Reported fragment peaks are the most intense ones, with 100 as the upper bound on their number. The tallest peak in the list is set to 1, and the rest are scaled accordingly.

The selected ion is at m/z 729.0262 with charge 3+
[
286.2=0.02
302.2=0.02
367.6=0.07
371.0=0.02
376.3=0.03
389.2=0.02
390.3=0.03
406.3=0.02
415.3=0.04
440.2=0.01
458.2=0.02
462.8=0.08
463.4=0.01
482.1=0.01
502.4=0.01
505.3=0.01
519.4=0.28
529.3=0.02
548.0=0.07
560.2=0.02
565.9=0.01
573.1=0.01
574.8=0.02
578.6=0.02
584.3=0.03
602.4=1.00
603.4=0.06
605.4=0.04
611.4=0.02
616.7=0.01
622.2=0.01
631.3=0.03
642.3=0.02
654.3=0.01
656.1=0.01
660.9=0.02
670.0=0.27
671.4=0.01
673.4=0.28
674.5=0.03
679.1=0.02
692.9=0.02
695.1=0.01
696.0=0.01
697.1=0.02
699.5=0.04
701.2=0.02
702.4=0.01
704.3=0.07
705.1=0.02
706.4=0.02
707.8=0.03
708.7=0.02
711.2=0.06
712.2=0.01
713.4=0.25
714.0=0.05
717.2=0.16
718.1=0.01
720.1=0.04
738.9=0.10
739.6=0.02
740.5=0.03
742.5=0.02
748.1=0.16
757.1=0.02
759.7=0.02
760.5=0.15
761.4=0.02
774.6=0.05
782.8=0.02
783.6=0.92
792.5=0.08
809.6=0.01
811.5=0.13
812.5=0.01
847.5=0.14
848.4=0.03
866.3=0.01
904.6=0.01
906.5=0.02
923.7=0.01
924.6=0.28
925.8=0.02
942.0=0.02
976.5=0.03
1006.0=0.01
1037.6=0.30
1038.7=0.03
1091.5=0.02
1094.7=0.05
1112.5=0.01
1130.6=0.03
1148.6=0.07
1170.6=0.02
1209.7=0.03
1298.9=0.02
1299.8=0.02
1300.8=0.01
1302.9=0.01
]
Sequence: [TMT6plex]-AFYEALIGDESSAPDSQR
Probability correct: 0.99
Precursor error: +1.4 ppm
Explained intensity: 75%
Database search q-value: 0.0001
Source protein: G patch domain and ankyrin repeat-containing protein 1 (GPANK1, O95872)
Residues: 42-59
Protein's organism: Homo sapiens
Order not fixed by the main ion series: A1-E4, P14-D15, Q17-R18
Interpreted peaks: y3 (390.3), b6 2+ (462.8), b7 2+ (519.4), y11 2+ (574.8), y5-H2O (584.3), y5 (602.4), y5 isotope (603.4), b9 2+ (605.4), y12 2+ (631.3), b10-H2O 2+ (660.9), b10 2+ (670.0), y6 (673.4), y6 isotope (674.5), b11 2+ (713.4), b4 (740.5), b12-H2O 2+ (748.1), b12 2+ (757.1), y7 (760.5), y7 isotope (761.4), b13-H2O 2+ or a5 (783.6), b13 2+ (792.5), b5 (811.5), b5 isotope (812.5), y8 (847.5), y8 isotope (848.4), b6 (924.6), b6 isotope (925.8), b16 2+ (942.0), y9 (976.5), b7 (1037.6), b7 isotope (1038.7), y10 (1091.5), b8 (1094.7), y11-H2O (1130.6), y11 (1148.6), b9 (1209.7)

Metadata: organism=Homo sapiens. Conditions of this sample: run type: fraction series; strain: Jurkat; material: cells; health: T-cell acute lymphoblastic leukemia cell line; time: 4 hours; tmt channels: vehicle (DMSO) x3, ALV1 1 µM, ALV2 1 µM; fraction: 14. The enzyme used for digestion was trypsin. Run on Orbitrap Fusion Lumos, fragmented with CID. Fragment m/z values are accurate only to about 0.5.